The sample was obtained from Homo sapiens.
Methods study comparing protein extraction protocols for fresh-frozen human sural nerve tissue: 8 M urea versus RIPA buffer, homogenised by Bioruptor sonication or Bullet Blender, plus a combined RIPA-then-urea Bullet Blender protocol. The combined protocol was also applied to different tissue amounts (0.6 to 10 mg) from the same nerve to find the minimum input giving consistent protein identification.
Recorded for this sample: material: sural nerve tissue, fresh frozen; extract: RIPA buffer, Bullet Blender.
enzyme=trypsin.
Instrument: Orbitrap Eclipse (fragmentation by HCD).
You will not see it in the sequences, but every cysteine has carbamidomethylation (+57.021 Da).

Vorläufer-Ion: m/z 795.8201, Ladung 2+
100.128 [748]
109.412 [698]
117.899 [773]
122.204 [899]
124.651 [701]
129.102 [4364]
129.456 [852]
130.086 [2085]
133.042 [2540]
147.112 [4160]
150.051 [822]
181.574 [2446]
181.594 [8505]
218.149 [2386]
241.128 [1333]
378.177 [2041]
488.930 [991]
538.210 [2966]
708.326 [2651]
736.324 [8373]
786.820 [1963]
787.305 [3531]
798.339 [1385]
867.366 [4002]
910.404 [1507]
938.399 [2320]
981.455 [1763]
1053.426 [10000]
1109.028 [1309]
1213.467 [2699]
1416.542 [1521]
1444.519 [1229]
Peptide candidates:
1. RETYGEMADCCAK (very strong)
Modified residues: only the fixed ones; Formula: C62H99N19O24S3; Precursor mass error: -1.0 ppm; Explained intensity: 70%; Bond coverage: 7 of 12; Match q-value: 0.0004; Neutral mass: 1589.626 Da; Termini: one end was not made by the enzyme; Order taken from the database: R1-E6
Annotated peaks: y1+ 147.112; y2+ 218.149; y3+ 378.177; y4+ 538.210; b6+ 736.324; b7+ 867.366; b8+ 938.399; b9+ 1053.426; b10+ 1213.467; b12+ 1444.519; y1-H2O+ 129.102; y1-NH3+ 130.086; a6+ 708.326; a8+ 910.404; parent-H2O++ 786.820; parent-NH3++ 787.305; imm C(cam) 133.042